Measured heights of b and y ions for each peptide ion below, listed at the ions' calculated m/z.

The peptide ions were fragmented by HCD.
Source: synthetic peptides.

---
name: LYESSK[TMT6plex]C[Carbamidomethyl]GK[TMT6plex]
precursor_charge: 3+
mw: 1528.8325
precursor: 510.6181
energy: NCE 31
mass_to_charge: [627.3499,562.8286,708.8815,519.3125,593.3278,277.1547,475.7965,433.2972,376.2757,406.1973,493.2293,297.1676,1097.5498,469.2632]
relInt: [10000,6099,3000,2200,1801,1700,1400,1100,600,400,300,200,200,100]
ann: ["y7++","y6++","y8++","y5++","y3","b2","y4++","y2","y1","b3","b4","y3++","b7","b6++"]

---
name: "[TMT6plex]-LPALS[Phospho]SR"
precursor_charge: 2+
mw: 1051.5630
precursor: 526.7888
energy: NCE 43
mass_to_charge: [343.2543,175.1190,511.3441,262.1510,440.3070,624.4282]
relInt: [10000,5000,4700,2000,1100,600]
ann: ["b1","y1","b3","y2","b2","b4"]

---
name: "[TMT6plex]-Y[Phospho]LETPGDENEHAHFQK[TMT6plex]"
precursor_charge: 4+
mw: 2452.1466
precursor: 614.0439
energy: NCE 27
mass_to_charge: [546.6005,819.3971,816.3742,715.3265,770.8707,580.2831,620.3253,586.2839,684.8466,742.3600,376.2757,473.1999,495.2424,498.7825,504.3343,563.3038,651.4027,326.2050,430.2530,456.9001,601.5910]
relInt: [10000,3301,3000,1600,1500,700,700,600,600,600,300,200,200,200,200,200,200,100,100,100,100]
ann: ["y12+++","y12++","b4","b3","y11++","y13+++","y8++","b2","y9++","y10++","y1","b1","y10+++","y6++","y2","y7++","y3","y3++","y5++","y9+++","b13+++"]

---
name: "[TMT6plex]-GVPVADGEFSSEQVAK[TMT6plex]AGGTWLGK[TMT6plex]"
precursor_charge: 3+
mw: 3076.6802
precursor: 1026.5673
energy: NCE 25
mass_to_charge: [1346.7209,386.2601,1155.6283,768.4453,1066.0754,947.5512,1018.5883,1030.5569,433.2972,723.9453,837.5088,1323.2024,376.2757,546.3813,732.4606,954.5094,1062.5963,1094.5862,1248.6604,1266.6604,1404.6844]
relInt: [10000,9092,7271,6362,3635,2727,2727,2727,1818,1818,1818,1818,909,909,909,909,909,909,909,909,909]
ann: ["y22++","b2","y18++","b6","b17++","y7","y8","b16++","y2","y10++","y12++","b22++","y1","y3","y4","b8","y16++","b18++","y20++","b21++","b12"]

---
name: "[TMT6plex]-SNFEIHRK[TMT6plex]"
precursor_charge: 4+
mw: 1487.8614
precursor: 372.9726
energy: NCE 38
mass_to_charge: [431.2452,391.7635,317.2022,335.2215,376.2757,456.2849,578.3136,266.6920,529.8190,707.3562,223.8168,479.2532]
relInt: [10000,8198,7300,5298,5098,5098,1801,1000,600,600,400,400]
ann: ["b2","y4++","b1","y3++","y1","y5++","b3","y2++","y6++","b4","y3+++","b6++"]

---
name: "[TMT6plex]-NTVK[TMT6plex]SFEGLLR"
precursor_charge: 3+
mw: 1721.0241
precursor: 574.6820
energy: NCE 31
mass_to_charge: [717.9215,175.1190,774.4635,661.3795,632.8687,458.3085,689.9164,451.2972,494.8132,344.2131,568.3474,589.8584,821.4516,639.3926,445.2608,544.3292,734.4196,288.2030,587.3511,401.2871,1178.7095]
relInt: [10000,8198,7798,7002,5898,4099,2000,1899,1400,1300,1300,1200,1200,1100,700,600,400,300,300,200,200]
ann: ["b9++","y1","b10++","b8++","b7++","y4","y10++","b4++","b5++","b1","b6++","y8++","y7","y9++","b2","b3","y6","y2","y5","y3","y8"]

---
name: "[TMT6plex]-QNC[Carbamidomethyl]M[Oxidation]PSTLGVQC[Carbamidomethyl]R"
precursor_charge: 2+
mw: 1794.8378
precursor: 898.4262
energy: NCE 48
mass_to_charge: [358.2288,472.2717,175.1190,632.3024,335.1496,619.2980,732.3821,1017.5146,463.2082,833.4298,562.2766,779.3378,920.4619]
relInt: [10000,7202,6499,5200,2200,2100,2100,2000,1200,1200,800,700,400]
ann: ["b1","b2","y1","b3","y2","y5","y6","y9","y3","y7","y4","b4","y8"]

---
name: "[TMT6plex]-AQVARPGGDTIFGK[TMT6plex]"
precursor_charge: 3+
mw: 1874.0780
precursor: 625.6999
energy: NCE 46
mass_to_charge: [429.2659,528.3343,433.2972,580.3656,301.2073,599.3714,541.3012,376.2757,1081.5952,794.4974,693.4497,1120.6200,378.2399,591.8251,648.3671,455.2770,755.4725,1023.5672,1182.6428]
relInt: [10000,6099,5898,5801,4800,4099,3799,2700,1400,1200,1100,900,800,400,400,300,300,300,200]
ann: ["b2","b3","y2","y3","b1","b4","b9++","y1","b9","y5","y4","y9","b5++","b10++","b11++","b7++","b5","y8","b10"]

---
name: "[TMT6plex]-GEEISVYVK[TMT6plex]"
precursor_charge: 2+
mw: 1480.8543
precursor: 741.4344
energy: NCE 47
mass_to_charge: [545.2769,416.2343,376.2757,745.3929,658.3609,287.1917,475.3441,638.4075,844.4614,824.5079,1007.5247,737.4759,937.5920]
relInt: [10000,6201,4600,4600,3301,2600,1801,1200,900,400,400,300,100]
ann: ["b3","b2","y1","b5","b4","b1","y2","y3","b6","y5","b7","y4","y6"]

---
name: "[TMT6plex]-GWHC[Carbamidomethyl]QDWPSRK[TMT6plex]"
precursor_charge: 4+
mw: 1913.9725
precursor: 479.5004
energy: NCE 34
mass_to_charge: [451.7741,653.3322,507.2267,573.3169,610.3299,509.2876,473.2710,305.6686,358.7345,385.6839,376.2757,287.1917,435.8906,449.7132,481.5769,721.8616,600.2664]
relInt: [10000,7202,3899,3601,2400,2300,2000,1700,1500,1100,1000,700,600,600,500,300,200]
ann: ["y5++","y8++","b6++","y7++","b3","y6++","b2","b3++","y4++","b4++","y1","b1","y8+++","b5++","y9+++","y9++","b7++"]